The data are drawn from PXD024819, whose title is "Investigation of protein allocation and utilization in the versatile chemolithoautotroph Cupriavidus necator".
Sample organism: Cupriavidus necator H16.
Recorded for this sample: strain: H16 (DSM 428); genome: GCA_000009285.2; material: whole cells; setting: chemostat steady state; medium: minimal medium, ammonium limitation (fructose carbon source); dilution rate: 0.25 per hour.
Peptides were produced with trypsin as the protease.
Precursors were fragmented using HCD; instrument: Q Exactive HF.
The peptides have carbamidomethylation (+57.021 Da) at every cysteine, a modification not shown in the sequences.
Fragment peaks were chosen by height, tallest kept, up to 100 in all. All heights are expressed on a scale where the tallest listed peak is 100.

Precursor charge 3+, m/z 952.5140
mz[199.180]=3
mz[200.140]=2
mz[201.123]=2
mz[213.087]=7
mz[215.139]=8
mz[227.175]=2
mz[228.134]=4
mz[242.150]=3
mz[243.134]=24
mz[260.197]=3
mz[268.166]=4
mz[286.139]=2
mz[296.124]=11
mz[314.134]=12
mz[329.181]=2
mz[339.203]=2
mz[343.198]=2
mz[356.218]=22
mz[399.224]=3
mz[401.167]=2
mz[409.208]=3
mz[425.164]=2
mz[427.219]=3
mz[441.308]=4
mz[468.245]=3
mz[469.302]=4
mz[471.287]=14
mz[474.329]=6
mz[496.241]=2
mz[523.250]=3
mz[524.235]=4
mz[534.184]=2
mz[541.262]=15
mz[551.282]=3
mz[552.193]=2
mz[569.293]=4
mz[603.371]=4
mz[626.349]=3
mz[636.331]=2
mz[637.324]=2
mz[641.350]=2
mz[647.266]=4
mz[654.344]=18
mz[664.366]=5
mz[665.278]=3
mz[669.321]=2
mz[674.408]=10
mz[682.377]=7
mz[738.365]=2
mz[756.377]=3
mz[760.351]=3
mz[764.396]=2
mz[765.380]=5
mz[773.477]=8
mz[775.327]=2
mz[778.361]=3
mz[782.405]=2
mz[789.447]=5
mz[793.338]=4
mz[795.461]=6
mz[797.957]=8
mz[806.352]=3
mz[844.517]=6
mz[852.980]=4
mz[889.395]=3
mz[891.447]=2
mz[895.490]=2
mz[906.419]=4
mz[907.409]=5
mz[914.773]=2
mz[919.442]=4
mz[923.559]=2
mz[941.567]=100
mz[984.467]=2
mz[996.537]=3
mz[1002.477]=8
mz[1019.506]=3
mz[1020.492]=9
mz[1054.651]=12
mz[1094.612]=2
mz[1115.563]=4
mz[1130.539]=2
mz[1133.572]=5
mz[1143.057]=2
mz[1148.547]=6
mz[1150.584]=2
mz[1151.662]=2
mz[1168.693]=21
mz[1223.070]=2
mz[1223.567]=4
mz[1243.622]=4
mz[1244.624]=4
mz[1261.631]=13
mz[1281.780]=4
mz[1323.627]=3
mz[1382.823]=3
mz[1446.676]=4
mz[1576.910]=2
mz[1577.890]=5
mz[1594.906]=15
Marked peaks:
260.197: y2 +IK
474.329: y4 +TL
603.371: y5 +E
674.408: y6 +A
773.477: y7 +V
844.517: y8 +A
941.567: y9 +P
471.287: y9++
1054.651: y10 +L
1168.693: y11 +N
1281.780: y12 +L
1382.823: y13 +T
1594.906: y15 +PD
797.957: y15++
243.134: b2 +LE
356.218: b3 +L
469.302: b4 +I
641.350: b6 +GD
756.377: b7 +D
919.442: b8 +Y
1020.492: b9 +T
1133.572: b10 +L
1261.631: b11 +Q
923.559: y9-H2O
1151.662: y11-NH3
1577.890: y15-NH3
789.447: y15-NH3++
852.980: y16-H2O++
738.365: b7-H2O
1002.477: b9-H2O
1115.563: b10-H2O
1243.622: b11-H2O
215.139: a2
441.308: a4
891.447: a8
199.180: LI-CO internal
200.140: LN-CO internal
213.087: PD internal
227.175: LI internal
228.134: LN internal
242.150: LQ internal
268.166: PAV internal
286.139: IGD internal
296.124: PDT-H2O internal
314.134: PDT internal
329.181: TLN internal
339.203: LQP internal
343.198: TLQ internal
399.224: LIGD internal
401.167: IGDD internal
427.219: PDTL internal
468.245: PAVAE internal
541.262: PDTLN internal
569.293: PAVAET internal
654.344: PDTLNL internal
1244.624: b11-H2O M+1
Hits: {"LELIGDDYTLQPDTLNLPAVAETLIK": "99%"}
Theoretical neutral mass: 2854.5216 Da
Precursor mass error: -0.5 ppm
Matched intensity: 78%
Cleavages seen: 20 of 25
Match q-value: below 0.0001
Protein: Thiazole synthase (thiG, Q0KF31)
Position in protein: 110-135
Organism: Cupriavidus necator
Residues whose order the peaks leave open: L1-E2, G5-D6, P12-D13, T23-L24, I25-K26